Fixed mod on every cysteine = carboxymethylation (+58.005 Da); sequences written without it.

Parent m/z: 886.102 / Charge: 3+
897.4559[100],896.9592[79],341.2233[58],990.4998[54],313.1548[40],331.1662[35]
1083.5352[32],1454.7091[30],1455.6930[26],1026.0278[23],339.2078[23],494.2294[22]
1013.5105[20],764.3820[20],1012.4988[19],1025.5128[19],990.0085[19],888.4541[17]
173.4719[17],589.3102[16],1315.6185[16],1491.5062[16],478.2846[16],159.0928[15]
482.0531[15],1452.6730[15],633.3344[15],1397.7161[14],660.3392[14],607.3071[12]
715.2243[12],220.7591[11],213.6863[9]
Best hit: SSK(fo)YIAWPLQGWQATFGGGDHPPK, 25%; (fo)-SSKYIAWPLQGWQATFGGGDHPPK, 10%
Localization is not certain.
Measured neutral mass: 2655.284 Da
Identified fragments (best match): {"y17++ M+1": 897.4559, "y17++": 896.9592, "y3": 341.2233, "b3-H2O": 313.1548, "b3": 331.1662, "y11": 1083.5352, "y14": 1454.7091, "int PLQ": 339.2078, "b4": 494.2294, "y10 M+1": 1013.5105, "y8": 764.3820, "y10": 1012.4988, "y19++": 1025.5128, "y18++": 990.0085, "y17-NH3++": 888.4541, "b5-H2O": 589.3102, "y4": 478.2846, "imm(W)": 159.0928, "b6-H2O": 660.3392}

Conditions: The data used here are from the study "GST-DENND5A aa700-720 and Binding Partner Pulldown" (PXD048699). The biological material was derived from Rattus norvegicus. Proteins were subjected to digestion with trypsin. MS used: Orbitrap Fusion.